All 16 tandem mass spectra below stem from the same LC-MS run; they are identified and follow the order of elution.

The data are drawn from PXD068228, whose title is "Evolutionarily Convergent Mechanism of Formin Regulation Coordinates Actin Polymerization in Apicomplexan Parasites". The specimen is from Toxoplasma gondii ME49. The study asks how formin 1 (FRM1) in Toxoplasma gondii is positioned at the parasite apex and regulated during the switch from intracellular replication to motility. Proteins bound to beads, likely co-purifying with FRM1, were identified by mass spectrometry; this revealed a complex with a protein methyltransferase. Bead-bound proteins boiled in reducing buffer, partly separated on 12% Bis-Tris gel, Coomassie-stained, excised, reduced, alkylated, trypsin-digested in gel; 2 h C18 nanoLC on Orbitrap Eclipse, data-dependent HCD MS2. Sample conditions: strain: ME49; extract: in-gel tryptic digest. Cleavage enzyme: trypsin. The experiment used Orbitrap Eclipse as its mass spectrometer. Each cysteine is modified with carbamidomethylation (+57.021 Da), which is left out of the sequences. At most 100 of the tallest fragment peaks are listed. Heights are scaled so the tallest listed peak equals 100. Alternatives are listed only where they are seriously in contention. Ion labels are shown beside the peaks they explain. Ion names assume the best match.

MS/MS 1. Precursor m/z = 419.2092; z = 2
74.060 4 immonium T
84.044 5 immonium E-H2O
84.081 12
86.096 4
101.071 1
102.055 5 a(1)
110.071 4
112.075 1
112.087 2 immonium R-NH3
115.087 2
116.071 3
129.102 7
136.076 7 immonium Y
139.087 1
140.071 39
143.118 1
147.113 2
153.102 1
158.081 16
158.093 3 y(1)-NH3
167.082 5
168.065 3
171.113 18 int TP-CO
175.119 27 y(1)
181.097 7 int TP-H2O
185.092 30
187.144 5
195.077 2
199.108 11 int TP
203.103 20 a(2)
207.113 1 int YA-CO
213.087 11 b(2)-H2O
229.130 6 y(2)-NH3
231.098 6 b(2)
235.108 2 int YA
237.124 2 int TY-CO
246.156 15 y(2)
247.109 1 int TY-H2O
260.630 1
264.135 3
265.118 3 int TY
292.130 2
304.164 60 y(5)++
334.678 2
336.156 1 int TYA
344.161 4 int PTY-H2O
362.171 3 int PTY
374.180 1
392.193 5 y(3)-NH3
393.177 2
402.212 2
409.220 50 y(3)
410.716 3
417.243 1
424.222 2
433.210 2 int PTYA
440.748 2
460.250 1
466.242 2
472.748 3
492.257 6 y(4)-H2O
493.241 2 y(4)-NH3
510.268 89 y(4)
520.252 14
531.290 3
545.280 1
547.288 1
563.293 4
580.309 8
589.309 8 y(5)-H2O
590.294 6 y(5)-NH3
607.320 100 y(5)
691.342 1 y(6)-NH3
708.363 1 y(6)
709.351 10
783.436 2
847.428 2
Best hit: ETPTYAR (prob. 99%)

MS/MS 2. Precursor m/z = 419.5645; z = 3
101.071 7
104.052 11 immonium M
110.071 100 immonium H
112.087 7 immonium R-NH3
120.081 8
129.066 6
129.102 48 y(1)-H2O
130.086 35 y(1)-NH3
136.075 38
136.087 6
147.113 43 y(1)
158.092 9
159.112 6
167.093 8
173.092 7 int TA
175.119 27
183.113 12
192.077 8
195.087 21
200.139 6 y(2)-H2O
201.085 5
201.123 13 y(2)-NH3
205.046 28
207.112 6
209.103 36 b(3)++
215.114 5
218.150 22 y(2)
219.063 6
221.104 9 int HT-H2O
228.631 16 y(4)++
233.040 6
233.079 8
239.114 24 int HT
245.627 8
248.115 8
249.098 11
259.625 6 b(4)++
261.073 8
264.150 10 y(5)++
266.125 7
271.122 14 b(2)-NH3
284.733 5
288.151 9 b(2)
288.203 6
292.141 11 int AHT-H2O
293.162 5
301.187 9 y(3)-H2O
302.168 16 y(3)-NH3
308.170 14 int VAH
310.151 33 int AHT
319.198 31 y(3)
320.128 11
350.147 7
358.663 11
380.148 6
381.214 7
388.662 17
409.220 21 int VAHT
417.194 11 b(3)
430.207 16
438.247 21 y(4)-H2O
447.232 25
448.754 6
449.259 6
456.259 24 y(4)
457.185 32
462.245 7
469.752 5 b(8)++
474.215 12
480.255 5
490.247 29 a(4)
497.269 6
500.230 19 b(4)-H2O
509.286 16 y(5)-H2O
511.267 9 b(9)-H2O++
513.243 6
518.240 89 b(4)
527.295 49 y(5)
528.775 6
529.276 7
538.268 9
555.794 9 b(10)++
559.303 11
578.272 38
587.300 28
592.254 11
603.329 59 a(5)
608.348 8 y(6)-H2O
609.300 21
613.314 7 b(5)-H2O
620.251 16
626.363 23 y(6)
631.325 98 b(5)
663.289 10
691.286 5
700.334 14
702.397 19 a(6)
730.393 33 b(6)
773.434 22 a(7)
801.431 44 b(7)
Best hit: MRETLVAHTAK (prob. 99%)

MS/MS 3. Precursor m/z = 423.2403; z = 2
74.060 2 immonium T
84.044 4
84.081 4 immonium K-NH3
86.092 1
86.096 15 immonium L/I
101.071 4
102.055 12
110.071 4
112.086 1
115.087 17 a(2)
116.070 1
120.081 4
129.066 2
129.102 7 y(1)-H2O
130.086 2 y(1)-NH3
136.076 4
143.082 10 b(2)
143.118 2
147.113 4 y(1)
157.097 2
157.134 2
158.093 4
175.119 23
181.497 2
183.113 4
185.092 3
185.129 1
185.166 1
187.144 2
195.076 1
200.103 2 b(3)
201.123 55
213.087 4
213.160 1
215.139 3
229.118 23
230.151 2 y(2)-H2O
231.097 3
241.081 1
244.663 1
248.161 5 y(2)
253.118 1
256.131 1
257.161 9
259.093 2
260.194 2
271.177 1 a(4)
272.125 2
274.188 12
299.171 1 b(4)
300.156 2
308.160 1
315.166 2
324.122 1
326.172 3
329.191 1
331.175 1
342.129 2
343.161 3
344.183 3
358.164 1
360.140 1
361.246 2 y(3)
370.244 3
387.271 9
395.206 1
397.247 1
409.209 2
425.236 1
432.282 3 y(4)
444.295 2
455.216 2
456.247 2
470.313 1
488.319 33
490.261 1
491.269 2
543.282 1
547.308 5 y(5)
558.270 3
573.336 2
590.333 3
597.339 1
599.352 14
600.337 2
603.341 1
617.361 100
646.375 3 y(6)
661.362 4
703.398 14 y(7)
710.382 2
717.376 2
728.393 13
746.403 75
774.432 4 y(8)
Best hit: AAGVDALTK (prob. 90%)
Looks chimeric with: VEETLVR, 2+, precursor 423.24. Ions: y(1) 175.119, b(2) 229.118, y(2) 274.188, y(3) 387.271, y(4) 488.319, y(5) 617.361, y(6) 746.403

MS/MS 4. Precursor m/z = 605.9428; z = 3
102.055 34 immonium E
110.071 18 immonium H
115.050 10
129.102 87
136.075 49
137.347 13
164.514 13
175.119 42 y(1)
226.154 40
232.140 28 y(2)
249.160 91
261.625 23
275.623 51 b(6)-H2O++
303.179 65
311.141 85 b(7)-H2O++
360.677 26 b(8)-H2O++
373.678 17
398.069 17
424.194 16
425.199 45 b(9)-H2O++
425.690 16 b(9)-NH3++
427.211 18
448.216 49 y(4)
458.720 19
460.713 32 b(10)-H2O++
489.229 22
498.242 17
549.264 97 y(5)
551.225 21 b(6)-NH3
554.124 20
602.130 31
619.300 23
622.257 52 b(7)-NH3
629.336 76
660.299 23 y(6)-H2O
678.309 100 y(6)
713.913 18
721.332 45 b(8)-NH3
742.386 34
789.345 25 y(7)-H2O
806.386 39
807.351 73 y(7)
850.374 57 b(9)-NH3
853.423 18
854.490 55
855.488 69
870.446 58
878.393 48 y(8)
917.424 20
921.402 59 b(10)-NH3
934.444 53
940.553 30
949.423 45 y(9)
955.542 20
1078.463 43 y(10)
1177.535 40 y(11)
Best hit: QSGASHAVEAAEETSEGR (prob. 99%)

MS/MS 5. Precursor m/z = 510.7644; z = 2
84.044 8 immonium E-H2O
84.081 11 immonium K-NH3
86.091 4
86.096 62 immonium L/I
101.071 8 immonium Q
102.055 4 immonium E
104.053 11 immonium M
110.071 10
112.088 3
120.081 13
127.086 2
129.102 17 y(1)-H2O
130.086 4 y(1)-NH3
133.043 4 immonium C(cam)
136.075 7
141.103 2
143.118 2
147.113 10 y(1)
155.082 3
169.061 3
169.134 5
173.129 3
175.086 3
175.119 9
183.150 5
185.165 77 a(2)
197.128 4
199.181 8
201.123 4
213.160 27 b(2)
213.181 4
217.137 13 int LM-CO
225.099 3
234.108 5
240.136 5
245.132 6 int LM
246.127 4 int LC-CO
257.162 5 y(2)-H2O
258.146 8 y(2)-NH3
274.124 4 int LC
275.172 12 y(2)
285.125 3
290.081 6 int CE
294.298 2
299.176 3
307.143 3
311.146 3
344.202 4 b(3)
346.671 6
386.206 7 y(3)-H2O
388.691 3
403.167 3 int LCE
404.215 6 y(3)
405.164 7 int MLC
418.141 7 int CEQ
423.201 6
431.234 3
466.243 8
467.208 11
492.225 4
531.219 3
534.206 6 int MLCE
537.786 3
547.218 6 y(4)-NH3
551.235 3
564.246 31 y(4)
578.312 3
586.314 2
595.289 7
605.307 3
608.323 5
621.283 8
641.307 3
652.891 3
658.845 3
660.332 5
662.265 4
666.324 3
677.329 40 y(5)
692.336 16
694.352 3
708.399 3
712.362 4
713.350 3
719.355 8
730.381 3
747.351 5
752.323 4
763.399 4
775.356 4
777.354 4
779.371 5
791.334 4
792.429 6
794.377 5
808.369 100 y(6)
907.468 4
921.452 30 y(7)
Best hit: VLMLCEQK (prob. 99%)

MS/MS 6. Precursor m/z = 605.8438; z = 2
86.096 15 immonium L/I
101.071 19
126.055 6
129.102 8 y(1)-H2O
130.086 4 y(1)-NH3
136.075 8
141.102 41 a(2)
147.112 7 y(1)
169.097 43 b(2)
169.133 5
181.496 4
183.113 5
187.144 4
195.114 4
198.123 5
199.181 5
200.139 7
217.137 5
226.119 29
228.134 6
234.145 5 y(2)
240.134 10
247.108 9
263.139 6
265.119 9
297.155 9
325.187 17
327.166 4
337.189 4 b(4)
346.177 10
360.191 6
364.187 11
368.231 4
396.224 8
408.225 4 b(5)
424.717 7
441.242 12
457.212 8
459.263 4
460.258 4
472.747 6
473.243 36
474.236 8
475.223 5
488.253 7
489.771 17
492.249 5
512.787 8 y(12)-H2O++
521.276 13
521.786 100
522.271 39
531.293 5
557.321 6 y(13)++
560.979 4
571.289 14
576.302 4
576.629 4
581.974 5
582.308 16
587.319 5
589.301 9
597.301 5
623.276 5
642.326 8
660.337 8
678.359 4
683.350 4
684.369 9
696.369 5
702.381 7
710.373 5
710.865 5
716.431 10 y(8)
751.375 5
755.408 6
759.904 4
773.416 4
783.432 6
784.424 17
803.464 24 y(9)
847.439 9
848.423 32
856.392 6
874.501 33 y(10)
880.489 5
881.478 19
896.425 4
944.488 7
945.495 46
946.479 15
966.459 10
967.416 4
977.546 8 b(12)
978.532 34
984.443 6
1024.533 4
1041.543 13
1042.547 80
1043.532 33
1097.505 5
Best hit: PAPAASGAAAVLSK (prob. 99%)

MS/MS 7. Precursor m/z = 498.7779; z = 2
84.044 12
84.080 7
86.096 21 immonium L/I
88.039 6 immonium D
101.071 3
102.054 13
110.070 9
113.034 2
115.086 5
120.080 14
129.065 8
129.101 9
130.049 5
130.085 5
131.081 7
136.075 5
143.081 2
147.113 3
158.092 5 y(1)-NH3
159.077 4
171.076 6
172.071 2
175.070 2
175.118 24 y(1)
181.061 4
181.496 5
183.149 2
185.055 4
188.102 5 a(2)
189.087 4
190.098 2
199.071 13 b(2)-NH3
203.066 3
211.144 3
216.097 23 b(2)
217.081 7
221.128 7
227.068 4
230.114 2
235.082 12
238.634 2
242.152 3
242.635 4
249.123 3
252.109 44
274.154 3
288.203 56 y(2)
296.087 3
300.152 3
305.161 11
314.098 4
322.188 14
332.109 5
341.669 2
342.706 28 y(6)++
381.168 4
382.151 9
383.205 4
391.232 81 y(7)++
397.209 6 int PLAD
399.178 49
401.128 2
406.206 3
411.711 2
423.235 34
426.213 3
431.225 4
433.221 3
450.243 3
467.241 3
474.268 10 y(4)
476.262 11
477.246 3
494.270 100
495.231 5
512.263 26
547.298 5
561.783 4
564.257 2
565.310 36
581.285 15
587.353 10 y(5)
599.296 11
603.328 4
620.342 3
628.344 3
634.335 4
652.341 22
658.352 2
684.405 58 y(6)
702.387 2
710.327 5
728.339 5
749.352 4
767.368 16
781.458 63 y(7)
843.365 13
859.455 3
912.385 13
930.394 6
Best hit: TNPPLADLR (prob. 99%)
Looks chimeric with: NHFISEDSAATFR, 3+, precursor 498.90. Ions: b(2) 252.109, y(2) 322.188, b(3) 399.178, y(3) 423.235, y(4) 494.270, b(4) 512.263, y(5) 565.310, b(5) 599.296, y(6) 652.341, b(6) 728.339, y(7) 767.368, b(7) 843.365, b(8) 930.394

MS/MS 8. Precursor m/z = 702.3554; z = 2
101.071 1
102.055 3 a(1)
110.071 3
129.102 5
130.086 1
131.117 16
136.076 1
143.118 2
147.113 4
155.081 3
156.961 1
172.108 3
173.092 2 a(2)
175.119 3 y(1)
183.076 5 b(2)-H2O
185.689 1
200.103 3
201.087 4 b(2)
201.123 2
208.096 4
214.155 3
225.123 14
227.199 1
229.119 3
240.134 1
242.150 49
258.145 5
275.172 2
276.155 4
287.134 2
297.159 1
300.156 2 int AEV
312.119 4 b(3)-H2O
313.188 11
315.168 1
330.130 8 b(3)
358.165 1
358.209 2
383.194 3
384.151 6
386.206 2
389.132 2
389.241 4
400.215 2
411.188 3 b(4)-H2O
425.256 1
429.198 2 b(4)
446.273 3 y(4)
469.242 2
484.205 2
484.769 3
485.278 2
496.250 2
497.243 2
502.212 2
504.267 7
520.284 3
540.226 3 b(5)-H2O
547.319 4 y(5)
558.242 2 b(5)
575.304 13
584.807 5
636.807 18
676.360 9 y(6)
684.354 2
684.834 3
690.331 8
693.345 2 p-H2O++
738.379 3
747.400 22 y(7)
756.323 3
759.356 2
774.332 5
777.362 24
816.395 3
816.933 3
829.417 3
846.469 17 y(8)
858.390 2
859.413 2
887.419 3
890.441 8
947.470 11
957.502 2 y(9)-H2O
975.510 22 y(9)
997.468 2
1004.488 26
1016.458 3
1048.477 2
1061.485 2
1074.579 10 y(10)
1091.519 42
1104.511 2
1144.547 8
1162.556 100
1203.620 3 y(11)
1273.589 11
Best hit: EAEVEVAETTAVR (prob. 99%)

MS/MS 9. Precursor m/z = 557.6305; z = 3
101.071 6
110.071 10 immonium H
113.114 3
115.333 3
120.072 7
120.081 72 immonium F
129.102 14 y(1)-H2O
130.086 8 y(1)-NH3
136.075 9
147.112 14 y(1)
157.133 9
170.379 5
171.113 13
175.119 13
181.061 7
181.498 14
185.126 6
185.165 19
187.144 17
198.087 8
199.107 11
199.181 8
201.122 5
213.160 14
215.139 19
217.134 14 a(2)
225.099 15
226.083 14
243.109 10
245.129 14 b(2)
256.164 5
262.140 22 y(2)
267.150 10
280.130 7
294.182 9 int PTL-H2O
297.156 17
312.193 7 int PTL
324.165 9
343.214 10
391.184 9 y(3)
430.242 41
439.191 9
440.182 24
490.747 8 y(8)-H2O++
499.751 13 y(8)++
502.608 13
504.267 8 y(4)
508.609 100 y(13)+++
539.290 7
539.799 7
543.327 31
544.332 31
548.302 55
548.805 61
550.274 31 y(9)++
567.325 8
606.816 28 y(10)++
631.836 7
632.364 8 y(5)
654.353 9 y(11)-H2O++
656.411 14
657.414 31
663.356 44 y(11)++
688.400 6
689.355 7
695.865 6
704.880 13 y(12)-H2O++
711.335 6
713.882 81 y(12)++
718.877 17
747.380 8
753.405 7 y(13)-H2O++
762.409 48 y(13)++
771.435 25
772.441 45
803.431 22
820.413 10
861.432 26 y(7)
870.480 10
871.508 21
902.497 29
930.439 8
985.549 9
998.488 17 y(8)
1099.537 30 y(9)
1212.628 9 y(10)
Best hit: FPTLITHNDKLEDK (prob. 99%)
Looks chimeric with: QNVDLLSPAR, 2+, precursor 556.81. Ions: y(1) 175.119, b(2) 243.109, y(4) 430.242, y(5) 543.327, y(6) 656.411, y(7) 771.435

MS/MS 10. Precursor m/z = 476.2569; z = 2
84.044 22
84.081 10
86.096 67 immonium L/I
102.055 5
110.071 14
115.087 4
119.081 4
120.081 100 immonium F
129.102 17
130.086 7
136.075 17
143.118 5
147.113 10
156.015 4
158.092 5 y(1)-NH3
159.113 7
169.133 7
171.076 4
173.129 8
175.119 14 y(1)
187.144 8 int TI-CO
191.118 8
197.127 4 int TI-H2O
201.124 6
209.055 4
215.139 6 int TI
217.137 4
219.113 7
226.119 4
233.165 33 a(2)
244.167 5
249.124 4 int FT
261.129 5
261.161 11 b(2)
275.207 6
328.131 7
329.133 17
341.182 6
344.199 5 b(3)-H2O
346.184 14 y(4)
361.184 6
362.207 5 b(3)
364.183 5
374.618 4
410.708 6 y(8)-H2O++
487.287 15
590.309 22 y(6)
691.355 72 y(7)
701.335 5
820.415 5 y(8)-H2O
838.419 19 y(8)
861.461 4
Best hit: IFTIMGGGR (prob. 99%)

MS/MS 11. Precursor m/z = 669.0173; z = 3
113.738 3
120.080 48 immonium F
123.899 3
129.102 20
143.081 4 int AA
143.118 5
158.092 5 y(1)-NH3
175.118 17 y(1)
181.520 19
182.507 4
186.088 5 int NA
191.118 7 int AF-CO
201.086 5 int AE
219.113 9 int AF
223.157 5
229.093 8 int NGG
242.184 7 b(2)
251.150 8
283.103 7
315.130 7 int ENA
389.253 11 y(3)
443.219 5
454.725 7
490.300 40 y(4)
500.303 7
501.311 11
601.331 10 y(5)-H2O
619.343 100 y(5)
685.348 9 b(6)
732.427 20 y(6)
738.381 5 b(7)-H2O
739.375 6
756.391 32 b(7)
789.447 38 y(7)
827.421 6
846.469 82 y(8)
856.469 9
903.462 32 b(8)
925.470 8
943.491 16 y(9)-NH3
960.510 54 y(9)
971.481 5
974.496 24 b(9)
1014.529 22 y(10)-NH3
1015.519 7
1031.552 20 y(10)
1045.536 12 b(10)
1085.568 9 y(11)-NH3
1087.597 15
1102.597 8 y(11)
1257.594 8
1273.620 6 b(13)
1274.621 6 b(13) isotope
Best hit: LKENAEAFAANGGIETTIR (prob. 98%)

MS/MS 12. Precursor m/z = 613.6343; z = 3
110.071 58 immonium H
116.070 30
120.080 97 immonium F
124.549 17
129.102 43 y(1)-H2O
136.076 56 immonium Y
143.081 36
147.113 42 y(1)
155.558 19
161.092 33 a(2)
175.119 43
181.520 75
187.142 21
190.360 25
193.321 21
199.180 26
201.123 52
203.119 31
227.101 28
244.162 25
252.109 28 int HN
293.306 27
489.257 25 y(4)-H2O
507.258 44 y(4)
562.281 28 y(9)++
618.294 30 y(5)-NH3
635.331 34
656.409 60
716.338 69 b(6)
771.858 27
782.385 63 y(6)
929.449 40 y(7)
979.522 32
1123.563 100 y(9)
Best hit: STYIHNPPFFQTMQK (prob. 90%)

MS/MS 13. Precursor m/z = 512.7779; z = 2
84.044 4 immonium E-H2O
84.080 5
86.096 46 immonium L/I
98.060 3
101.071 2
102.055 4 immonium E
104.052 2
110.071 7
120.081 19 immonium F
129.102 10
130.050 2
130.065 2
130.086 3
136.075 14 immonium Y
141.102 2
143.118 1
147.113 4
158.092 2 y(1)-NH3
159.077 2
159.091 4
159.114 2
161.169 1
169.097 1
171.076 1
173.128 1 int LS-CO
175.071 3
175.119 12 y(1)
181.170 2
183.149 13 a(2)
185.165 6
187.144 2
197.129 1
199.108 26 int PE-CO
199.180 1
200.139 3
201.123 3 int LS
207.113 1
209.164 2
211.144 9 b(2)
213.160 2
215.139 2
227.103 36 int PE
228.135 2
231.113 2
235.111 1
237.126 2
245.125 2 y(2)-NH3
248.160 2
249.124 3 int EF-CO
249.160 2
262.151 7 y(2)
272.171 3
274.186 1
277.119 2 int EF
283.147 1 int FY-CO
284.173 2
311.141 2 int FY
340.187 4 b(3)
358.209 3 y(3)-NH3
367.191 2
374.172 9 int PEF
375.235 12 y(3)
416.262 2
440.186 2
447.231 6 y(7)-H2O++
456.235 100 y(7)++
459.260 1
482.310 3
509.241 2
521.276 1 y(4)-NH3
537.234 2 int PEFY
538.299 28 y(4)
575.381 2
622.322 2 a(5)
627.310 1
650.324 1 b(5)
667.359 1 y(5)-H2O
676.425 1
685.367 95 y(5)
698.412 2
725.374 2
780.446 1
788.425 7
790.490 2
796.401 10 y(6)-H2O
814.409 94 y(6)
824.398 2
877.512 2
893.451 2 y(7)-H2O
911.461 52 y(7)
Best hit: LPEFYLSR (prob. 99%)

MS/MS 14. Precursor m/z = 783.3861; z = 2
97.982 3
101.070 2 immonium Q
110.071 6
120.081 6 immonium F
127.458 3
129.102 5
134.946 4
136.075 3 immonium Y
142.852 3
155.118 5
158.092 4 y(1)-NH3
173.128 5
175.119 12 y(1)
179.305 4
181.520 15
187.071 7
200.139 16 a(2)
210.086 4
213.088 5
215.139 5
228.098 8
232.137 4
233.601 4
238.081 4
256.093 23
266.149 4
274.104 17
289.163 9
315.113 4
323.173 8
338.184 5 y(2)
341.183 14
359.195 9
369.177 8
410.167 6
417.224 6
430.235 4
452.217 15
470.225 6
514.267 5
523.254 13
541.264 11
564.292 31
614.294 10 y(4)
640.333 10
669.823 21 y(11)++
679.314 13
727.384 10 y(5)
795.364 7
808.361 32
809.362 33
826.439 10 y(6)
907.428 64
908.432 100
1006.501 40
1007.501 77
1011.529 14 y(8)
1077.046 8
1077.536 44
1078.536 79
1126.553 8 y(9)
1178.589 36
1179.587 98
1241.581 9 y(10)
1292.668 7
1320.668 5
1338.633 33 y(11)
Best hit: NLPDDGQVIFEYR (prob. 90%)
Looks chimeric with: EGSITAVVEDFQGGR, 2+, precursor 782.88. Ions: b(2) 187.071, b(3) 274.104, y(3) 289.163, y(4) 417.224, y(5) 564.292, y(6) 679.314, y(7) 808.361, y(8) 907.428, y(9) 1006.501, y(10) 1077.536, y(11) 1178.589

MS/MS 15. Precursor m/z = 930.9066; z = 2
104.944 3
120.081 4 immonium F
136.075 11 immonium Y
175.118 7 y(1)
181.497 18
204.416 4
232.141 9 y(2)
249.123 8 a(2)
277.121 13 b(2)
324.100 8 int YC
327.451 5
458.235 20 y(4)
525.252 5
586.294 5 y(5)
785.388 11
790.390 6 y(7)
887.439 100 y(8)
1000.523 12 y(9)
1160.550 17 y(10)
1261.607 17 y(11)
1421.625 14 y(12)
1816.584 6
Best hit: EFYCTCLPGFQPEGR (prob. 99%)

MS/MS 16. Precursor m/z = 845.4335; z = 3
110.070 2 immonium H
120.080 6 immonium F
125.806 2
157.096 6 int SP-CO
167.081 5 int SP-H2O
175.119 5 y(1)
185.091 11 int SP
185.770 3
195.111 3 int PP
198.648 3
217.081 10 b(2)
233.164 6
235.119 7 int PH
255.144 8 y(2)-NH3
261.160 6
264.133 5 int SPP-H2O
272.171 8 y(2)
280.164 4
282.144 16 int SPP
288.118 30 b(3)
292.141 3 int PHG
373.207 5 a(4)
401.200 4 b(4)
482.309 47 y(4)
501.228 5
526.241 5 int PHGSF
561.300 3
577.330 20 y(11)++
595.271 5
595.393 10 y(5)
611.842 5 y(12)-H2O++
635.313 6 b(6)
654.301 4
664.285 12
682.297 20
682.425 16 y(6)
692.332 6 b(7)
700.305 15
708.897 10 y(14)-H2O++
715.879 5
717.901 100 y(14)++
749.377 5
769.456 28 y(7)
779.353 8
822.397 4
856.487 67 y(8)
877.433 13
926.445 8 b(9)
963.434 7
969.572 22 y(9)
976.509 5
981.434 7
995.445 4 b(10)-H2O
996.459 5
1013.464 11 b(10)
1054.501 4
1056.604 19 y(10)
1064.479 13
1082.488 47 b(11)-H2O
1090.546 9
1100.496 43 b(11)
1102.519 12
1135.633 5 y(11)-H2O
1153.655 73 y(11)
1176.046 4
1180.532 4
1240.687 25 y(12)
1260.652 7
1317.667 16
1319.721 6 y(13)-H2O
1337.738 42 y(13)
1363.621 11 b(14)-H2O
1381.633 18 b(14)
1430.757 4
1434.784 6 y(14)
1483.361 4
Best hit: TDAIPHGSFSSPPSPSLSSSLPLPR (prob. 99%)